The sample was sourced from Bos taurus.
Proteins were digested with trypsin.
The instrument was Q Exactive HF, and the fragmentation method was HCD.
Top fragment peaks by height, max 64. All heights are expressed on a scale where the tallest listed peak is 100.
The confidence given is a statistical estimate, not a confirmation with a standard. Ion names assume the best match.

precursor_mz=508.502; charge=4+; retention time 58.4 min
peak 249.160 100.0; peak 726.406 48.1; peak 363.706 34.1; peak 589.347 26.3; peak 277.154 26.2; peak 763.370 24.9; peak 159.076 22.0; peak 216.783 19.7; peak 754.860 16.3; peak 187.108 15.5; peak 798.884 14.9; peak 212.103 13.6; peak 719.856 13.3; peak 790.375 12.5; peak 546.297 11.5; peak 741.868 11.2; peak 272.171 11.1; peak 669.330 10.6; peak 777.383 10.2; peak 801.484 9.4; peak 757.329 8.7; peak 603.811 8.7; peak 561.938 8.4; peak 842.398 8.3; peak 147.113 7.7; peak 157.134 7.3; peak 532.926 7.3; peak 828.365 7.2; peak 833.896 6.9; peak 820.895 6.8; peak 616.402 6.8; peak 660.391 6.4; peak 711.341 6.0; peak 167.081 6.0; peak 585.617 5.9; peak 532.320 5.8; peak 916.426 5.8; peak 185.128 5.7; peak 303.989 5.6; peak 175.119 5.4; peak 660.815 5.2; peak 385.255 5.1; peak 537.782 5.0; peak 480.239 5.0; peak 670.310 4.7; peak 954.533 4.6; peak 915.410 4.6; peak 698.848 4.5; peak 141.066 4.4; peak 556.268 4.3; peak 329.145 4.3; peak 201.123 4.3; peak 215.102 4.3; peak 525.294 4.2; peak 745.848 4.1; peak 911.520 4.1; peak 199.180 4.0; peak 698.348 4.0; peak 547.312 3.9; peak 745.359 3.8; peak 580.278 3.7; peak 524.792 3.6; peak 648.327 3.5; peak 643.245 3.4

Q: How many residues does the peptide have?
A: 18 residues in total.

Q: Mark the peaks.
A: 175.119 (y(1)), 272.171 (y(2)), 385.255 (y(3)), 532.320 (y(4)), 589.347 (y(5)), 726.406 (y(6)), 363.706 (y(6)++), 954.533 (y(8)), 546.297 (y(9)++), 603.811 (y(10)++), 669.330 (y(11)++), 719.856 (y(12)++), 480.239 (y(12)+++), 763.370 (y(13)++), 798.884 (y(14)++), 532.926 (y(14)+++), 842.398 (y(15)++), 561.938 (y(15)+++), 585.617 (y(16)+++), 277.154 (b(2)), 537.782 (y(9)-NH3++), 660.815 (y(11)-NH3++), 711.341 (y(12)-NH3++), 754.860 (y(13)-NH3++), 790.375 (y(14)-NH3++), 833.896 (y(15)-NH3++), 249.160 (a(2)), 141.066 (int. AS-H2O), 157.134 (int. LA-CO), 159.076 (int. AS), 185.128 (int. LA)

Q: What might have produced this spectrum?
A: YLASASTMDHAR(+0.98)HGFLPR
Conf.: 0.90

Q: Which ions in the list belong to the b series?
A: b2.

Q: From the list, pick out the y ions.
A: y1, y2, y3, y4, y5, y6, y8, y9, y10, y11, y12, y13, y14, y15 and y16.